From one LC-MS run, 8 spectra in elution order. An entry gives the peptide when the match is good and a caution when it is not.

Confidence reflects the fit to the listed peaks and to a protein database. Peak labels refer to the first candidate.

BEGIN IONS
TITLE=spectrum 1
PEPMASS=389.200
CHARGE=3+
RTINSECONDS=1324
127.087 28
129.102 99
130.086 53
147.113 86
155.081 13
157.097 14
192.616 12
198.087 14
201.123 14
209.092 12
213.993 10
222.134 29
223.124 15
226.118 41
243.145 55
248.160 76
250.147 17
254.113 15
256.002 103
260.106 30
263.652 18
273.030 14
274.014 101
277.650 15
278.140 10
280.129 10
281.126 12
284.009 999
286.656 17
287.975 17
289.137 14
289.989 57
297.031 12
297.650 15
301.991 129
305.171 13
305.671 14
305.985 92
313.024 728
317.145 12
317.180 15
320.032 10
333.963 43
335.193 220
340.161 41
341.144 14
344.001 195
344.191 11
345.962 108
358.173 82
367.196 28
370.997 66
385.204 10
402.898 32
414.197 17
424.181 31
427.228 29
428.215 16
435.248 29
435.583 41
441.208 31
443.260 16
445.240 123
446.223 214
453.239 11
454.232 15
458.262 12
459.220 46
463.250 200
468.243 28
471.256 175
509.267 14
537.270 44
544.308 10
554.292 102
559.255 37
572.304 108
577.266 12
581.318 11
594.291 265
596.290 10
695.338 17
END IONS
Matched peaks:
y1 147.11
y2 248.16
y3 335.19
y4 463.25
y5 594.29
y5^2 297.65
y6 695.34
b2 243.15
b3 358.17
b4 471.26
b5 572.30
b5^2 286.66
y1-18 129.10
y1-17 130.09
y3-18 317.18
y4-18 445.24
y4-17 446.22
y4-18^2 223.12
y5-17 577.27
y5-17^2 289.14
b2-17 226.12
b3-18 340.16
b3-17 341.14
b4-17 454.23
b5-18 554.29
b5-18^2 277.65
b5-17^2 278.14
a4 443.26
a5 544.31
int. QST 317.15
int. KDIT 458.26
Proposed peptide: NKDITMQSTK - confident
Chemical formula: C47H84N14O18S | Calculated mass: 1164.5809 Da | Protein: F-box/LRR-repeat protein 5 (FBXL5, Q9UKA1) | Protein's organism: Homo sapiens | Precursor neutral mass: 1164.578 Da

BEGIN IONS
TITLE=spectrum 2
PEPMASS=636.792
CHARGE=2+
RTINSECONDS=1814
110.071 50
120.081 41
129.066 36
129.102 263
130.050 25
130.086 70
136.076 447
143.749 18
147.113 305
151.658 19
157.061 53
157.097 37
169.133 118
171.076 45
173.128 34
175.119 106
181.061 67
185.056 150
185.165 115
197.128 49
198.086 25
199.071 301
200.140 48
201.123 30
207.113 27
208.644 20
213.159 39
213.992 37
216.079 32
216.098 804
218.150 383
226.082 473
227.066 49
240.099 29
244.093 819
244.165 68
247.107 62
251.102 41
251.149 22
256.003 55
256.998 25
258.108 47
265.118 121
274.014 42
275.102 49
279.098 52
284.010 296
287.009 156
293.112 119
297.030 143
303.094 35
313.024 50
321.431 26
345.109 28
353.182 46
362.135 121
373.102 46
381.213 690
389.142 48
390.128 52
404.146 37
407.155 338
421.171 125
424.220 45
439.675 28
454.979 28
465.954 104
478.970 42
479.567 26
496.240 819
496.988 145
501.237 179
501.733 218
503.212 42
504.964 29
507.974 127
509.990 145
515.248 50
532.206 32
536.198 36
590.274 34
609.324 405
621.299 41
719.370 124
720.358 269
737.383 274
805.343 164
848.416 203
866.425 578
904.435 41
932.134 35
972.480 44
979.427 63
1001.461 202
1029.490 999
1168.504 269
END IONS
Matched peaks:
y1 147.11
y2 218.15
y3 381.21
y4 496.24
y5 609.32
y6 737.38
y7 866.43
y8 1029.49
y8^2 515.25
b2 244.09
b3 407.16
b4 536.20
y1-18 129.10
y1-17 130.09
y2-18 200.14
y2-17 201.12
y6-17 720.36
y7-18 848.42
b2-18 226.08
b2-17 227.07
b3-18 389.14
b3-17 390.13
a2 216.10
int. EQ-18 240.10
int. N[Deamidated]Y-28 251.10
int. EQ 258.11
int. EY-28 265.12
int. EY-18 275.10
int. N[Deamidated]Y 279.10
int. EY 293.11
int. YEQ 421.17
imm. Y 136.08
Proposed peptide: NEYEQLN[Deamidated]YAK - confident
Chemical formula: C56H81N13O21 | Calculated mass: 1271.5670 Da | Protein: F-box/LRR-repeat protein 5 (FBXL5, Q9UKA1) | Protein's organism: Homo sapiens | Precursor neutral mass: 1271.569 Da

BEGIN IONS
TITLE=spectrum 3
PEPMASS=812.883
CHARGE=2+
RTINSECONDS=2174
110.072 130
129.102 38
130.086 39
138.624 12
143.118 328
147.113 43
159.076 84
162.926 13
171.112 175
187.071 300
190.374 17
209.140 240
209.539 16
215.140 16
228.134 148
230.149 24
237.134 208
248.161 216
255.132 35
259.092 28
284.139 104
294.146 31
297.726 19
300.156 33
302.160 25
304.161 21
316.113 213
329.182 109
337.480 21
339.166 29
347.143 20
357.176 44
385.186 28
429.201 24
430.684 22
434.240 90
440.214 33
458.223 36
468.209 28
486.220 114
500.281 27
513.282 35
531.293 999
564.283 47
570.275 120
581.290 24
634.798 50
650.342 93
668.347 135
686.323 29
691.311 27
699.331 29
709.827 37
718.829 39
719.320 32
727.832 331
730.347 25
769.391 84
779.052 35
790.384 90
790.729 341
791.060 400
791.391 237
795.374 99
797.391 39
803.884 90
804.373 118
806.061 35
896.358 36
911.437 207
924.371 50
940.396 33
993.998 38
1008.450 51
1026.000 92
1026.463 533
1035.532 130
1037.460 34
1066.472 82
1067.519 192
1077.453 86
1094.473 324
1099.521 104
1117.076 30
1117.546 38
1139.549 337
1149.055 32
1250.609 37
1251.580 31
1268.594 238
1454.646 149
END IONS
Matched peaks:
y1 147.11
y2 248.16
y3 434.24
y4 531.29
y5 668.35
y6 797.39
y7 911.44
y8 1026.46
y9 1139.55
y9^2 570.28
y10 1268.59
y10^2 634.80
y12 1454.65
y12^2 727.83
b2 171.11
b3 228.13
b4 357.18
b5 486.22
b10 1094.47
y1-18 129.10
y1-17 130.09
y2-18 230.15
y4-18 513.28
y5-18 650.34
y8-18 1008.45
y12-18^2 718.83
y12-17^2 719.32
b4-18 339.17
b5-18 468.21
b6-18 581.29
b9-17 940.40
b10-17 1077.45
a2 143.12
a4 329.18
a5 458.22
a10 1066.47
precursor-18^2 803.88
precursor-17^2 804.37
int. GE-28 159.08
int. GE 187.07
int. EE 259.09
int. PW 284.14
int. IGE 300.16
int. GEE 316.11
int. PWT 385.19
int. IGEE 429.20
imm. H 110.07
Proposed peptide: GIGEEIDNEHPWTK - confident
Chemical formula: C71H105N19O25 | Calculated mass: 1623.7529 Da | Protein: F-box/LRR-repeat protein 5 (FBXL5, Q9UKA1) | Protein's organism: Homo sapiens | Precursor neutral mass: 1623.751 Da

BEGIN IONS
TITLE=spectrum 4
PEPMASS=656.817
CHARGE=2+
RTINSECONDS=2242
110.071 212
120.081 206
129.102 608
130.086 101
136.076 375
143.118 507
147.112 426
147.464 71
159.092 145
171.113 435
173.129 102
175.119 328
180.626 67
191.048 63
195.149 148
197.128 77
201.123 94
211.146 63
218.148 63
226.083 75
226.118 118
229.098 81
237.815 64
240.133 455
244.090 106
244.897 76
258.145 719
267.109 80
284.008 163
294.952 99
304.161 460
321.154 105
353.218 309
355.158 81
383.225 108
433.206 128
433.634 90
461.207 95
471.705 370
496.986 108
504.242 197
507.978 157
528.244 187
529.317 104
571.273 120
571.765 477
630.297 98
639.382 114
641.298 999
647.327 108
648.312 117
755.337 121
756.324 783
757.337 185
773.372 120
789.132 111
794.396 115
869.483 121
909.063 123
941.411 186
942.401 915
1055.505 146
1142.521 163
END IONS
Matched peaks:
y1 175.12
y2 304.16
y3 433.21
y4 504.24
y5 641.30
y5^2 321.15
y6 756.32
y7 942.40
y7^2 471.71
y8^2 528.24
y9 1142.52
y9^2 571.77
b2 171.11
b3 258.15
b3-18 240.13
b4-18 353.22
a2 143.12
precursor-17^2 648.31
int. LS-28 173.13
int. LS 201.12
imm. H 110.07
imm. W 159.09
Proposed peptide: GLSLWN[Deamidated]HAEER - confident
Chemical formula: C57H85N17O19 | Calculated mass: 1311.6208 Da | Protein: F-box/LRR-repeat protein 5 (FBXL5, Q9UKA1) | Protein's organism: Homo sapiens | Precursor neutral mass: 1311.619 Da

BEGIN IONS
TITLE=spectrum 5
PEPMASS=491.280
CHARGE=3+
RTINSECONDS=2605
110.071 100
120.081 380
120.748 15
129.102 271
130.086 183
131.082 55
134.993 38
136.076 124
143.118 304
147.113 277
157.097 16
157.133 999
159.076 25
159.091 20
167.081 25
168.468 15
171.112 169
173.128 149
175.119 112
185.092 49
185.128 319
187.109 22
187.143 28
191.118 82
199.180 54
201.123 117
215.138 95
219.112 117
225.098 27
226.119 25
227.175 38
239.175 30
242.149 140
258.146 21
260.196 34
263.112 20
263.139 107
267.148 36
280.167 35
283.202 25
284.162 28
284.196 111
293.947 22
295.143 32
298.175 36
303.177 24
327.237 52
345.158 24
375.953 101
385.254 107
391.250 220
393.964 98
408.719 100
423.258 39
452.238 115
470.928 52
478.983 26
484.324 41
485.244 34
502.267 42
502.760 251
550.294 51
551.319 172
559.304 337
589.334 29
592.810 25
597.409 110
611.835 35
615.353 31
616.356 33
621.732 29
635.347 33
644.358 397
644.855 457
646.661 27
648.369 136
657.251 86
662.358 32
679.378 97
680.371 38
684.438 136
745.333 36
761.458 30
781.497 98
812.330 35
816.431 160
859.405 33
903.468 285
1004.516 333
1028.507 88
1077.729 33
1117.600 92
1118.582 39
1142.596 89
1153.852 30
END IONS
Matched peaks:
y1 147.11
y2 260.20
y5 551.32
y6 679.38
y7 816.43
y7^2 408.72
y8 903.47
y8^2 452.24
y9 1004.52
y9^2 502.76
y10 1117.60
y10^2 559.30
y12^2 644.36
b2 185.13
b3 242.15
y1-18 129.10
y1-17 130.09
y6-17 662.36
y10-18^2 550.29
y12-18^2 635.35
a2 157.13
int. LG-28 143.12
int. LG 171.11
int. LT-28 187.14
int. IL-28 199.18
int. LT 215.14
int. SH 225.10
int. IL 227.18
int. LGI 284.20
imm. H 110.07
imm. F 120.08
y12^2 isotope 644.86
Proposed peptide: ALGILTSHQSGFLK - confident
Chemical formula: C67H110N18O19 | Calculated mass: 1470.8195 Da | Protein: F-box/LRR-repeat protein 5 (FBXL5, Q9UKA1) | Protein's organism: Homo sapiens | Precursor neutral mass: 1470.818 Da

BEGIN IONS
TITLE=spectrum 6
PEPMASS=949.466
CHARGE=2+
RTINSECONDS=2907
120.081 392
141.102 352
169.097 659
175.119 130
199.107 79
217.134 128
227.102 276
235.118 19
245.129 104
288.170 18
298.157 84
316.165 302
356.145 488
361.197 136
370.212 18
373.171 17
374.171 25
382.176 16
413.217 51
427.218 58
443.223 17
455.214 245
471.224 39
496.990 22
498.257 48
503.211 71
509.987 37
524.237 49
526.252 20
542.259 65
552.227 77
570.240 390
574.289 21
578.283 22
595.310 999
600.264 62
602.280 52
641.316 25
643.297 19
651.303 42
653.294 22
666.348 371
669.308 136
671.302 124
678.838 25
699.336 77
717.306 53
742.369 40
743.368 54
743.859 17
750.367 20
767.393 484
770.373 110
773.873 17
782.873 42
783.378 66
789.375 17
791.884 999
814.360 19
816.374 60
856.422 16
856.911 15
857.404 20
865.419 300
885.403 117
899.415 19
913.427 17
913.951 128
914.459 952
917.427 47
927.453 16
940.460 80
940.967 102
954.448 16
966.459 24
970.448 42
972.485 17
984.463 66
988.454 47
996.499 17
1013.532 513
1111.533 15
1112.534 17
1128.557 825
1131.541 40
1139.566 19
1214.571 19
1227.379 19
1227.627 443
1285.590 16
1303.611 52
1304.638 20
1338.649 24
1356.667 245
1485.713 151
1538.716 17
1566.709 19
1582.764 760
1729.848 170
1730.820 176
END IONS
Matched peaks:
y1 175.12
y2 361.20
y3 498.26
y4 595.31
y5 666.35
y6 767.39
y7 914.46
y8 1013.53
y9 1128.56
y10 1227.63
y11 1356.67
y11^2 678.84
y12 1485.71
y13 1582.76
y13^2 791.88
y14 1729.85
y14^2 865.42
y15^2 913.95
b2 169.10
b3 316.17
b4 413.22
b5 542.26
b6 671.30
b7 770.37
b8 885.40
b9 984.46
b10 1131.54
b12 1303.61
y4-17 578.28
y6-17 750.37
y8-17 996.50
y9-17 1111.53
y11-18 1338.65
y13-18^2 782.87
y13-17^2 783.38
y14-18^2 856.42
y14-17^2 856.91
b3-18 298.16
b6-18 653.29
b9-18 966.46
b11-18 1214.57
a2 141.10
a3 288.17
a8 857.40
precursor-18^2 940.46
int. PE-28 199.11
int. PF-28 217.13
int. PE 227.10
int. PH 235.12
int. PF 245.13
int. PEE 356.15
int. FPE 374.17
int. PEEV 455.21
int. PFPE 471.22
int. FPEE 503.21
int. PEEVD 570.24
int. PFPEE 600.26
int. PEEVDV 669.31
int. PFPEEV 699.34
imm. F 120.08
precursor-18^2 isotope 940.97
y9-17 isotope 1112.53
Proposed peptide: APFPEEVDVFTAPHWR - confident
Chemical formula: C90H124N22O24 | Calculated mass: 1896.9159 Da | Protein: F-box/LRR-repeat protein 5 (FBXL5, Q9UKA1) | Protein's organism: Homo sapiens | Precursor neutral mass: 1896.917 Da

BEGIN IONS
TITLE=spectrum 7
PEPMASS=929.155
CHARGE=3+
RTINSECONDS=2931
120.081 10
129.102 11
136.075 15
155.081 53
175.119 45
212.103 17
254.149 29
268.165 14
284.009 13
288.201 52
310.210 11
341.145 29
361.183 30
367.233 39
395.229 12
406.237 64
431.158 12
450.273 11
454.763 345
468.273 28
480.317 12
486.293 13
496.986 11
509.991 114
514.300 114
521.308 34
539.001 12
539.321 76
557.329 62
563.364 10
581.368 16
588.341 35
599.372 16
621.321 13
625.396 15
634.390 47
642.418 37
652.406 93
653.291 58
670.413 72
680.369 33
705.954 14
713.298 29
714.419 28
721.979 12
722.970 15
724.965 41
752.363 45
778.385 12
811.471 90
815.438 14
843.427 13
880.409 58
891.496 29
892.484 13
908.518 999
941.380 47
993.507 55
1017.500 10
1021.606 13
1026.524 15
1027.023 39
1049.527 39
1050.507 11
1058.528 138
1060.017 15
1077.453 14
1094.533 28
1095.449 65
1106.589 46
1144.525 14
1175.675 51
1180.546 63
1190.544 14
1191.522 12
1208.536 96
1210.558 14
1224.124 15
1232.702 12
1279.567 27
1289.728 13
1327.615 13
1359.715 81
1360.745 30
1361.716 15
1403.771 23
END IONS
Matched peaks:
y1 175.12
y2 288.20
y4 514.30
y6 714.42
y7 811.47
y7^2 406.24
y8 908.52
y8^2 454.76
y9 1021.61
y11 1175.68
y11^2 588.34
y12 1232.70
y13 1289.73
y15 1403.77
y23^2 1058.53
b5 486.29
b6 599.37
b7 670.41
y8-17 891.50
y23-64^2 1026.52
y23-18^2 1049.53
b4-18 367.23
b6-18 581.37
b7-18 652.41
a7 642.42
int. PG 155.08
int. GPG 212.10
int. PGL 268.17
int. LPPS 395.23
int. PGEM[Oxidation] 431.16
int. PPSLPE 621.32
Proposed peptide: LGLTTLAPGEM[Oxidation]GPGAGGGGPGLPPSLPELR - fairly confident
Chemical formula: C122H201N33O39S | Calculated mass: 2784.4480 Da | Protein: Neuralized-like protein 4 (NEURL4, Q96JN8) | Protein's organism: Homo sapiens | Precursor neutral mass: 2784.443 Da

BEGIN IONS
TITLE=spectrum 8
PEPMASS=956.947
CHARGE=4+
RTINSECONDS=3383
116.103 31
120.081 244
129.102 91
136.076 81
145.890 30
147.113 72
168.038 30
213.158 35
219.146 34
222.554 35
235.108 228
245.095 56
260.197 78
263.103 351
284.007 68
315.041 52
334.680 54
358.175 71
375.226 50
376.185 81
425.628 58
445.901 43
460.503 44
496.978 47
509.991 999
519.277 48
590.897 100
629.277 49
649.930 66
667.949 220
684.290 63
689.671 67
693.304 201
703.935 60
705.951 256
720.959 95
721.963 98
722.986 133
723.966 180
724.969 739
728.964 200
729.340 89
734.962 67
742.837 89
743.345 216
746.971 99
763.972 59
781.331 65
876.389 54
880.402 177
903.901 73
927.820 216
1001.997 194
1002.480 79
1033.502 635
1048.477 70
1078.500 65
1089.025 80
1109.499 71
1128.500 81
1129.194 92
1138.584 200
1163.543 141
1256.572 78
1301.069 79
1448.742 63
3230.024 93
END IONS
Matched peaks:
y1 147.11
y2 260.20
y3 375.23
y8^2 519.28
y9 1138.58
y11 1448.74
y16^2 1033.50
b2 263.10
b3 376.19
b10 1256.57
b11^2 693.30
b12^2 742.84
b14^2 880.40
y1-18 129.10
y17-17^2 1089.03
b2-18 245.10
b3-18 358.18
b9-18 1109.50
b11-18^2 684.29
a2 235.11
int. PMLM[Oxidation]EY 781.33
imm. F 120.08
imm. Y 136.08
Proposed peptide: DFLPHMKEEEEVFQPMLM[Oxidation]EYFTYEELKDIK - tentative; DFLPHMKEEEEVFQPM[Oxidation]LMEYFTYEELKDIK - tentative
Positional isomers that this scan does not fully resolve.
Protein: F-box/LRR-repeat protein 5 (FBXL5, Q9UKA1) | Protein's organism: Homo sapiens | Precursor neutral mass: 3823.759 Da

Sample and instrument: The sample comes from Homo sapiens. Digestion protease: trypsin. Precursors were fragmented using HCD.